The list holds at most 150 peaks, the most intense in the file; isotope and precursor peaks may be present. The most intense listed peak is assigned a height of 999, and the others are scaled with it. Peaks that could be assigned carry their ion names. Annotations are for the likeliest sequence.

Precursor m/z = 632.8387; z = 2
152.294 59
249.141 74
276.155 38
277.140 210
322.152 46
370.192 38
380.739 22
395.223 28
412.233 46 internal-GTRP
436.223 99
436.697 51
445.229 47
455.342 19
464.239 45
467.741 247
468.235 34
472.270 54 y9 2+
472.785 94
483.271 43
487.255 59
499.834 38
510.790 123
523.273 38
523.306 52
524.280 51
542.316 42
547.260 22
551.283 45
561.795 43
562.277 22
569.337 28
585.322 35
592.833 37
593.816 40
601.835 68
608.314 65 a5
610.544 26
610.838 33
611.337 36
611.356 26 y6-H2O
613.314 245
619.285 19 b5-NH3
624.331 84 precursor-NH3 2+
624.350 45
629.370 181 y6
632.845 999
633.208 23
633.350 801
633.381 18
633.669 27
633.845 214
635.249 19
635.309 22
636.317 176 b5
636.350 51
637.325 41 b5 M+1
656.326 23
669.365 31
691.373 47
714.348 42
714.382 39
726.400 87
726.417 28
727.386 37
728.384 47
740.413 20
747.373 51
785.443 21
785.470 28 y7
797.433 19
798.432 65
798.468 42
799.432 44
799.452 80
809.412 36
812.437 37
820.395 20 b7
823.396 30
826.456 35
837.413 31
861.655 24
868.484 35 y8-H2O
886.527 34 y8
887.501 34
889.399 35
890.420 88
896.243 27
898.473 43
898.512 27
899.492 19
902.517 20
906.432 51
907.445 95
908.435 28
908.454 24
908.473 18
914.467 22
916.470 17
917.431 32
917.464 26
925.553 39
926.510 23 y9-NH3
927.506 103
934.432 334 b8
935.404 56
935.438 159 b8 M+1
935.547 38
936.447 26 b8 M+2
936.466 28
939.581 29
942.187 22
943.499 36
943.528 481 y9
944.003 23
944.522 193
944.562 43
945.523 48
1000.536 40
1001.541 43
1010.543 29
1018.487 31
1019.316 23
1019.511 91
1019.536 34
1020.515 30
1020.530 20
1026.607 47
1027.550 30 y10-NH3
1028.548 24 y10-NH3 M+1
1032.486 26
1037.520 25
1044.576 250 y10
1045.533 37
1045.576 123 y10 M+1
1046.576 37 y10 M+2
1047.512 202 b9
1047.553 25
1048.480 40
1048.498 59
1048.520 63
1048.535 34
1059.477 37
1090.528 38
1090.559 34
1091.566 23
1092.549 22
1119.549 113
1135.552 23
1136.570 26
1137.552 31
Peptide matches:
1. (+57.02)-YTGTRPSNLAK (probable, 90%)
Modifications: carbamidomethylation on the N-terminus; Monoisotopic mass: 1263.6571 Da; Backbone bonds with an ion: 8 of 10; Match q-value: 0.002; Precursor neutral mass: 1263.663 Da

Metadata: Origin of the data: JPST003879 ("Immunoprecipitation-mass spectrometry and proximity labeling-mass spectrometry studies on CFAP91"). The sample was obtained from Mus musculus. Conditions of this sample: method: nanoLC-MS/MS, timsTOF Pro. Proteolytic enzyme: trypsin.